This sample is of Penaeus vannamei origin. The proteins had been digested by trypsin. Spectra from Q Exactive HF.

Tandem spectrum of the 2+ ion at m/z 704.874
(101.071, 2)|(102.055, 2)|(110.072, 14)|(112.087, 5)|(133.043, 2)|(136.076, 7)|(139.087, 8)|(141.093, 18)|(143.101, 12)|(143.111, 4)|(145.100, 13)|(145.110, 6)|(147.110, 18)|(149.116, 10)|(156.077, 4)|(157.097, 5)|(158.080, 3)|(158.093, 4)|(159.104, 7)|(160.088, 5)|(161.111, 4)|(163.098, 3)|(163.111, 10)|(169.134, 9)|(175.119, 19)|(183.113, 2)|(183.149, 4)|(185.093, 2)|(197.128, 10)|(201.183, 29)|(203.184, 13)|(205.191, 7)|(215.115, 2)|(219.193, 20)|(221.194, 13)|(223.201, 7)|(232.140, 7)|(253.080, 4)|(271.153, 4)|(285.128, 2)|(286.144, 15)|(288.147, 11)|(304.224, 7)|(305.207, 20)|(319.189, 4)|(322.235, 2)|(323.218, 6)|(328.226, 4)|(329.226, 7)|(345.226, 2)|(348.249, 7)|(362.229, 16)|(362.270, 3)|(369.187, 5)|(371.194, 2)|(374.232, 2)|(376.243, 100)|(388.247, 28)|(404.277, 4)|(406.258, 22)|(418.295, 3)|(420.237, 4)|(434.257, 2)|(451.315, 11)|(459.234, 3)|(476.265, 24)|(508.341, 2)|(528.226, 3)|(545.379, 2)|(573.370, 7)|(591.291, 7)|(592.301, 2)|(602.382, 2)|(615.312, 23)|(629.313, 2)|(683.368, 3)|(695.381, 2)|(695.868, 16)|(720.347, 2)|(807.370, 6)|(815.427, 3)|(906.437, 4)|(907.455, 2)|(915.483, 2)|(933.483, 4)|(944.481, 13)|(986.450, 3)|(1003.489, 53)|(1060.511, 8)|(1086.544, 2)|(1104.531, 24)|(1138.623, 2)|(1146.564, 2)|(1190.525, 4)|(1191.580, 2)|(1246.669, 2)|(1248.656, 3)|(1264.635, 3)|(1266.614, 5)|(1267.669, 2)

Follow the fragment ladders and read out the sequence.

Precursor neutral mass is 1407.733 Da (m/z 704.874, charge state 2+).

With water plus a proton (19.018) as the starting point, the y ladder from the C-terminus reads:
y1 175.119: +156.101 = R
y2 232.140: +57.021 = G
y3 345.226: +113.086 = L/I
y4 476.265: +131.039 = M
y5 591.291: +115.026 = D
y7 807.370: +216.079 = a gap, perhaps D + T, or E + S
y8 906.437: +99.067 = V
y9 1003.489: +97.052 = P
From the final y ion to the full peptide (MH+): 405.25 = T with the terminal +304.21

b series, read from the N-terminus, starting from a proton (1.007):
b1 406.258: +405.251 = T with the terminal +304.21
b3 602.382: +196.124 = a gap, perhaps P + V
b 933.483: +331.101 = a gap, left open

Putting the steps together: (+304.21)-TPV<gap 216.079>DMLGR. This is not a full sequence. L is written for L/I.

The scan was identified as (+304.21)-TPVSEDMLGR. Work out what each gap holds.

Gap 216.079 -> SE (216.075)
Total: 1407.733 Da calculated, 1407.733 Da from the precursor.

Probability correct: 0.99
Annotated peaks:
y1 175.12
y2 232.14
y3 345.23
y4 476.27
y5 591.29
y7 807.37
y8 906.44
y9 1003.49
b1 406.26
b3 602.38
b6 933.48
y1-17 158.09
y2-17 215.12
y4-17 459.23
b6-18 915.48
p-18(2+) 695.87
E immonium 102.06
R-17 immonium 112.09